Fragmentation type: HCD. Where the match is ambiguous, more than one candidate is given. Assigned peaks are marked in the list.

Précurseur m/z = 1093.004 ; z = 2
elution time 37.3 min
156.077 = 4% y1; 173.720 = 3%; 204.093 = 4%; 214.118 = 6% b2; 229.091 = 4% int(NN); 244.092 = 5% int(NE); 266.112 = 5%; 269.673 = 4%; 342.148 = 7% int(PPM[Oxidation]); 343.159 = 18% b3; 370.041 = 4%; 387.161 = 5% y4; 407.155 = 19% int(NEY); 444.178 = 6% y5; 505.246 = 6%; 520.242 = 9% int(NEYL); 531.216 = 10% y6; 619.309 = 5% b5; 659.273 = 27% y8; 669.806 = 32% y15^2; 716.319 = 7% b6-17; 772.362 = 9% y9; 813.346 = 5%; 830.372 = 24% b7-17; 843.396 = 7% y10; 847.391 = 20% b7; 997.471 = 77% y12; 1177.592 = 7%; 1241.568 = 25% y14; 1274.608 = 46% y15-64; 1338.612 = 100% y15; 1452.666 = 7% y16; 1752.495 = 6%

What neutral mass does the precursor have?
2183.993 Da, from (m/z − 1.00728) × 2.

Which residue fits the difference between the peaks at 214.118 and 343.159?
With a residue mass of 129.043, glutamate (E) matches the gap of 129.041.

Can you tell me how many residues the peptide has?
Length: 22 residues.

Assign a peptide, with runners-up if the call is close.
VNEYLNNPPM[Oxidation]PGALGASGSSGH
Probability correct: 99%

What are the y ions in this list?
y1, y4, y5, y6, y8, y9, y10, y12, y14, y15 and y16.

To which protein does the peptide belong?
Proteasomal ubiquitin receptor ADRM1 (ADRM1, Q16186), residues 124 to 145.